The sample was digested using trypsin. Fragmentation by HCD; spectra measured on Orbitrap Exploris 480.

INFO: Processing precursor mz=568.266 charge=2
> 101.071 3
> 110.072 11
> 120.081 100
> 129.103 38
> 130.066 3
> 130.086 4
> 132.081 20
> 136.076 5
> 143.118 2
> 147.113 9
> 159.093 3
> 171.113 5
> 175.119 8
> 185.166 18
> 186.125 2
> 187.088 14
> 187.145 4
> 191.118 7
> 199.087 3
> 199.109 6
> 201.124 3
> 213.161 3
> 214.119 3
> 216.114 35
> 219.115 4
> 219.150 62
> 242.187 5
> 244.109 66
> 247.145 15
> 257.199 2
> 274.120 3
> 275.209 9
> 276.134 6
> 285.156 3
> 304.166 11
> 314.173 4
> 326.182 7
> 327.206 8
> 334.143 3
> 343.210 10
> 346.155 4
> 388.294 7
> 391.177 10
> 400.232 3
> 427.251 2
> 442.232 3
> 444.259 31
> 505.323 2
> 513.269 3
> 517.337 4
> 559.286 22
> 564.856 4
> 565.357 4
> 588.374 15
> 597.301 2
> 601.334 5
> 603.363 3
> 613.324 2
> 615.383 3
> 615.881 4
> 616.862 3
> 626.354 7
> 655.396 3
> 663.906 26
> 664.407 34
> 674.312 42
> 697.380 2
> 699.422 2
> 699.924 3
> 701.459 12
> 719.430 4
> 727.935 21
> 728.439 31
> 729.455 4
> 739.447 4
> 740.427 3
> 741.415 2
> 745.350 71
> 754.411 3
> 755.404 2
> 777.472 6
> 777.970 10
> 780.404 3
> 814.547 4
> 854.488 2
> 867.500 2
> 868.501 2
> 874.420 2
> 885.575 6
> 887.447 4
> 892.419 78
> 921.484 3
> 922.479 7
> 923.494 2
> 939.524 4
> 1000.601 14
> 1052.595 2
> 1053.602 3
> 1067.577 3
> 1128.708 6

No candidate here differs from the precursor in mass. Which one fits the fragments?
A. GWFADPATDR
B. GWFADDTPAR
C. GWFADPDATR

Answer B: GWFADDTPAR.

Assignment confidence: 99%
Fragment assignments: [(120.081, "imm(F)"), (159.093, "imm(W)"), (171.113, "int. TP-CO"), (175.119, "y1"), (191.118, "int. FA-CO"), (199.109, "int. TP"), (216.114, "a2"), (219.115, "int. FA"), (244.109, "b2"), (326.182, "y3-NH3"), (334.143, "int. FAD"), (343.210, "y3"), (391.177, "b3"), (444.259, "y4"), (559.286, "y5"), (674.312, "y6"), (745.350, "y7"), (892.419, "y8")]
Looks chimeric with: FVGAPTKDALIAELKK, charge 3, m/z 567.67; its peaks: y1 147.113, b2 247.145, y2 275.209, b3 304.166, y3 388.294, y4 517.337, y5 588.374, y6 701.459, y7 814.547, y8 885.575, y9 1000.601, y10 1128.708